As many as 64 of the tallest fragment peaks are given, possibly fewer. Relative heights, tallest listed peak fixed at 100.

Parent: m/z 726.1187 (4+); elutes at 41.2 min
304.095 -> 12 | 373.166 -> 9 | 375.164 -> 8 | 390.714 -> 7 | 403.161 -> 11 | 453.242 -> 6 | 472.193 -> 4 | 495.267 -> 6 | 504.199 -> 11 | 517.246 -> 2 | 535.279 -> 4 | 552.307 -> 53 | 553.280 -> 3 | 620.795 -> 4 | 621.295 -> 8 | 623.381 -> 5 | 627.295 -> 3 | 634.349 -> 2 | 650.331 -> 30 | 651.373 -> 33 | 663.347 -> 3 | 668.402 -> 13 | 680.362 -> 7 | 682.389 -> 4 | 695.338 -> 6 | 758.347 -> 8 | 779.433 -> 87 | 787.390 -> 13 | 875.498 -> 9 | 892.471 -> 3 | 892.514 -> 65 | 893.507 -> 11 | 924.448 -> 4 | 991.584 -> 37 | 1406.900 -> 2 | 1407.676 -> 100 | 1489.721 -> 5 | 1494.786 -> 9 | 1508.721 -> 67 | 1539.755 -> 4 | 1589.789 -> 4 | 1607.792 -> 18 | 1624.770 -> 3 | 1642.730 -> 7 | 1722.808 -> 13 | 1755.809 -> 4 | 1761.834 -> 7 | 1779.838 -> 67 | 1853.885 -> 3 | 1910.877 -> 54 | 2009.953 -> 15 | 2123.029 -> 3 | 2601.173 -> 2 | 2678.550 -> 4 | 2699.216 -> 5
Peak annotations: 304.095 = internal-MGD, 373.166 = internal-GDVT, 403.161 = internal-VMGD, 453.242 = internal-PLGAN, 495.267 = internal-PFHL, 535.279 = b6-NH3+, 552.307 = b6+, 553.280 = y4+, 621.295 = internal-PASDLH, 623.381 = a7+, 634.349 = b7-NH3+, 650.331 = y5+, 651.373 = b7+, 695.338 = y12-H2O++, 779.433 = b8+, 787.390 = y6+, 892.514 = b9+, 924.448 = y7+, 991.584 = b10+, 1407.676 = y12+, 1494.786 = b15+, 1508.721 = y13+, 1589.789 = y14-H2O+, 1607.792 = y14+, 1722.808 = y15+, 1761.834 = y16-H2O+, 1779.838 = y16+, 1910.877 = y17+, 2009.953 = y18+, 2123.029 = y19+
Proposed peptide: VPLGANVQIVMGDVTPASDLHHPFHLH, 99%
PTMs: none | Calculated mass: 2900.4756 Da | Precursor error: -10.3 ppm | Cleavages seen: 14 of 26 | Protein: Laccase BP76 (A0A0S3AND7) | Specificity: one end was not made by the enzyme

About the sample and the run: The sample analysed here came from Neocapritermes taracua. The study determines the structure of the native blue laccase BP76 that termite workers store externally for suicidal colony defence. A single LC-MS/MS run of digested purified protein was used to characterise the modification product of a K189–C292 crosslink and to confirm suspected sequence mutations. Experimental condition: material: purified blue laccase BP76 protein; extract: LysC and trypsin digest. The proteins underwent trypsin digestion. For these measurements the instrument was timsTOF SCP.